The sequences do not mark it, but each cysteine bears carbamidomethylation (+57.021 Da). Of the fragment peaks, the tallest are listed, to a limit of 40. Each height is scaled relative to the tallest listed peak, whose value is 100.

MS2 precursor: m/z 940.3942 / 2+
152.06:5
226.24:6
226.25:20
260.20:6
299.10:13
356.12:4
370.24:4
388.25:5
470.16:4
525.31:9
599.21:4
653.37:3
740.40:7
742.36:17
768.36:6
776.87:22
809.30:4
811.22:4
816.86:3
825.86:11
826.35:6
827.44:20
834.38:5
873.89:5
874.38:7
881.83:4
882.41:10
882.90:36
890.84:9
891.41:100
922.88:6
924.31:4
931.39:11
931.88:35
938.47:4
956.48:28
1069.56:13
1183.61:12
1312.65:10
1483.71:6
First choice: NDS(ph)GNENIESSQHQLK
Chance of being right: 0.99
Mods: phosphorylation on S3; Monoisotopic mass: 1878.7745 Da; Precursor mass error: -0.4 ppm; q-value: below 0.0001; Measured neutral mass: 1878.774 Da; Residues whose order the peaks leave open: N1-D2, G4-N5, L15-K16
Identified fragments:
152.06:5 [?]
226.24:6 [?]
226.25:20 [?]
260.20:6 [y2]
299.10:13 [b3-H3PO4]
356.12:4 [b4-H3PO4]
370.24:4 [y3-H2O]
388.25:5 [y3]
470.16:4 [b5-H3PO4]
525.31:9 [y4]
599.21:4 [b6-H3PO4]
653.37:3 [y5]
740.40:7 [y6]
742.36:17 [y13^2]
768.36:6 [?]
776.87:22 [y14-H3PO4^2]
809.30:4 [?]
811.22:4 [b7]
816.86:3 [y14-H2O^2]
825.86:11 [y14^2]
826.35:6 [?]
827.44:20 [y7]
834.38:5 [y15-H3PO4^2]
873.89:5 [?]
874.38:7 [?]
881.83:4 [?]
882.41:10 [?]
882.90:36 [?]
890.84:9 [?]
891.41:100 [precursor-H3PO4^2]
922.88:6 [?]
924.31:4 [b8]
931.39:11 [precursor-H2O^2]
931.88:35 [precursor-NH3^2]
938.47:4 [y8-H2O]
956.48:28 [y8]
1069.56:13 [y9]
1183.61:12 [y10]
1312.65:10 [y11]
1483.71:6 [y13]

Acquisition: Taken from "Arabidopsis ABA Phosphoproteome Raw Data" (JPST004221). Organism(s): Arabidopsis thaliana. Sample conditions: strain: Col-0; genotype: wild type; material: root; treatment: abscisic acid (ABA); dose: 50 µM; time: 0 min; extract: phosphopeptide enrichment (HAMMOC). The protease used was trypsin. Acquisition: HCD on Q Exactive.